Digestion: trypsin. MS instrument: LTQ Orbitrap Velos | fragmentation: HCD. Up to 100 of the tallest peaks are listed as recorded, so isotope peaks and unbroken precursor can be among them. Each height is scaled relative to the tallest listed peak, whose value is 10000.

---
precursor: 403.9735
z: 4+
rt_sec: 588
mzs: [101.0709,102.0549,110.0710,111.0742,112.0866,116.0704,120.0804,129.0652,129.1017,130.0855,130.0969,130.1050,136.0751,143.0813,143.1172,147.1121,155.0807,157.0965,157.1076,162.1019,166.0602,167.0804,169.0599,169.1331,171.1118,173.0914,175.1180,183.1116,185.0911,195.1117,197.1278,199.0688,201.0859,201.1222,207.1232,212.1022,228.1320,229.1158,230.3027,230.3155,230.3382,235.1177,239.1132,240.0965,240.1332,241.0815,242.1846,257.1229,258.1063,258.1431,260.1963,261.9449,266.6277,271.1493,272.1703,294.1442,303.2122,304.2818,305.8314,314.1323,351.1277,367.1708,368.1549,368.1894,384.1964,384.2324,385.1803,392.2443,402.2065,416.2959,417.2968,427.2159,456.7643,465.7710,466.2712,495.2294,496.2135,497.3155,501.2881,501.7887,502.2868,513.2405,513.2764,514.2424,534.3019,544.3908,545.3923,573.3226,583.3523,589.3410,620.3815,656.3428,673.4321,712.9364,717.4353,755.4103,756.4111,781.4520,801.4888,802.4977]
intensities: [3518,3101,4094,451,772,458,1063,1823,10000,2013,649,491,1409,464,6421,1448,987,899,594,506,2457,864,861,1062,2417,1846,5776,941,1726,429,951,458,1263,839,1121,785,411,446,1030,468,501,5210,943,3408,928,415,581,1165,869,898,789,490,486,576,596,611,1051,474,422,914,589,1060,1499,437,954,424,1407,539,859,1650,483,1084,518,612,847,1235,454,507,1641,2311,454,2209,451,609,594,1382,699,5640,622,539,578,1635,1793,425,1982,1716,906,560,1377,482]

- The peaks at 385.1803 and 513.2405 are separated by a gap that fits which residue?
  A residue mass of 128.0586, that of glutamine (Q), matches the observed gap of 128.0602.

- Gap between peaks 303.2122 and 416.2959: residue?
  gap=113.0837; residue=leucine or isoleucine (L/I); residue mass=113.0841

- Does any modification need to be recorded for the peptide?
  No modification to report.

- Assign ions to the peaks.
  175.1180 = y1, 303.2122 = y2, 416.2959 = y3, 544.3908 = y4, 673.4321 = y5, 801.4888 = y6, 465.7710 = y7++, 501.2881 = y8++, 257.1229 = b2, 385.1803 = b3, 513.2405 = b4, 157.1076 = y1-H2O, 392.2443 = y6-H2O++, 456.7643 = y7-H2O++, 239.1132 = b2-H2O, 240.0965 = b2-NH3, 367.1708 = b3-H2O, 368.1549 = b3-NH3, 495.2294 = b4-H2O, 496.2135 = b4-NH3, 101.0709 = a1, 102.0549 = imm(E), 112.0866 = imm(R-NH3), 417.2968 = y3 M+1, 514.2424 = b4 M+1, 545.3923 = y4 M+1, 802.4977 = y6 M+1

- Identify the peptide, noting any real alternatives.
  QQQQVAEQEKLKR - 99%

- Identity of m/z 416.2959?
  mz=416.2959; ion=y3; description=the last 3 residues (LKR), charge 1+

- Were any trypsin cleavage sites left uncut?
  The number of missed sites is 2: after K10 and K12.

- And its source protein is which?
  Apoptosis-stimulating of p53 protein 2 (TP53BP2, Q13625), residues 166 to 178.